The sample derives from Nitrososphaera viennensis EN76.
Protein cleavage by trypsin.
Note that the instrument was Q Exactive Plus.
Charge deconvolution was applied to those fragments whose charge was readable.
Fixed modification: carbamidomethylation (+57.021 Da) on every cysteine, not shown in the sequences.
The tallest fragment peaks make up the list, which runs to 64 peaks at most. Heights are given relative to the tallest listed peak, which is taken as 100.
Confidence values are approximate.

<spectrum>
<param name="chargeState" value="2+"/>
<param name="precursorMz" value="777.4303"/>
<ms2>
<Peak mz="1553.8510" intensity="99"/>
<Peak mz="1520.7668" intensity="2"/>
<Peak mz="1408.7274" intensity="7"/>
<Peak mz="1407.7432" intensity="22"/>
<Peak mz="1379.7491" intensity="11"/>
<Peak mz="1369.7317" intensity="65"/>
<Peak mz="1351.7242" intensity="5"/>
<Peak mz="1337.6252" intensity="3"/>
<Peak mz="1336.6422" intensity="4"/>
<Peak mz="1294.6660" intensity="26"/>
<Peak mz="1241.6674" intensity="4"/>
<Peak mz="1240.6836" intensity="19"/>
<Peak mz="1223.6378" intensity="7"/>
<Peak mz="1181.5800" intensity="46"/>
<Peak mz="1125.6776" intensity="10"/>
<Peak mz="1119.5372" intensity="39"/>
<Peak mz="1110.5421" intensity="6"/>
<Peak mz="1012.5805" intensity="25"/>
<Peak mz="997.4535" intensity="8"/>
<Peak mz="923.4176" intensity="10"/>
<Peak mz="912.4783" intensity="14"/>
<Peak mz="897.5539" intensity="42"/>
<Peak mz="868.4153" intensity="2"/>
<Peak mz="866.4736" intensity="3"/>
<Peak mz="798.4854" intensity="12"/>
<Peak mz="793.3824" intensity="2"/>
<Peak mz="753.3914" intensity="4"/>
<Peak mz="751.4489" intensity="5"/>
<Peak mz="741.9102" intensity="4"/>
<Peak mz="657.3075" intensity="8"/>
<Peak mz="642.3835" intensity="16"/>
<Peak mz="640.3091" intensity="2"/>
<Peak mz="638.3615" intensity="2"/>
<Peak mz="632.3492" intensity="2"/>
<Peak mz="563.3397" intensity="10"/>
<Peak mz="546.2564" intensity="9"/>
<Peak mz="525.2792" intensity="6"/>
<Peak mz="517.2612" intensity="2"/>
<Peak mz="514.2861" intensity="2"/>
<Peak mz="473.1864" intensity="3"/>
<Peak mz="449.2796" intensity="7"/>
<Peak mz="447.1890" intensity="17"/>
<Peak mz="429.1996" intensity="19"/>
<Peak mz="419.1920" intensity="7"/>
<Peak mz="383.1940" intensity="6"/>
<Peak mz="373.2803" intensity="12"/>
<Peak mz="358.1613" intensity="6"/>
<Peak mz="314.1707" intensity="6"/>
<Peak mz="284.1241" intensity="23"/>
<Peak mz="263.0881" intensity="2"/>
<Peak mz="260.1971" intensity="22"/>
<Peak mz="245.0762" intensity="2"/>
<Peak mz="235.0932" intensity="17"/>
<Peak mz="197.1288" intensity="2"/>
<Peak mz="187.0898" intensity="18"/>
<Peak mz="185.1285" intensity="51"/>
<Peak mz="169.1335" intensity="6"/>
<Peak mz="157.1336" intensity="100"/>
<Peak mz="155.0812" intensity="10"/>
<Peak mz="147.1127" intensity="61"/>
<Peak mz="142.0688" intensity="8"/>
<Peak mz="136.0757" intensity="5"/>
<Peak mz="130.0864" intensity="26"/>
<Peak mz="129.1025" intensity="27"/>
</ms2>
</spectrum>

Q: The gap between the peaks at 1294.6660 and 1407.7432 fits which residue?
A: The spacing comes out at 113.0772. That corresponds to leucine or isoleucine (L/I), residue mass 113.0841.

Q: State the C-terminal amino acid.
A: It is lysine (K).

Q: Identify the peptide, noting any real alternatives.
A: AIEDLDVRPGDIIK
Certainty: 0.99

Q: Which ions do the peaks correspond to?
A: y1 (147.11); y2 (260.20); y3 (373.28); y6 (642.38); y7 (798.49); y8 (897.55); y8++ (449.28); y9 (1012.58); y10 (1125.68); y10++ (563.34); y11 (1240.68); y12 (1369.73); y13++ (741.91); b2 (185.13); b3 (314.17); b4 (429.20); b6 (657.31); b8 (912.48); b11 (1181.58); b12 (1294.67); b13 (1407.74); y1-H2O (129.10); y1-NH3 (130.09); y12-H2O (1351.72); a2 (157.13); a13 (1379.75); prec (1553.85); internal PG (155.08); internal ED (245.08); internal IED (358.16); internal PGDI (383.19); internal EDLD (473.19)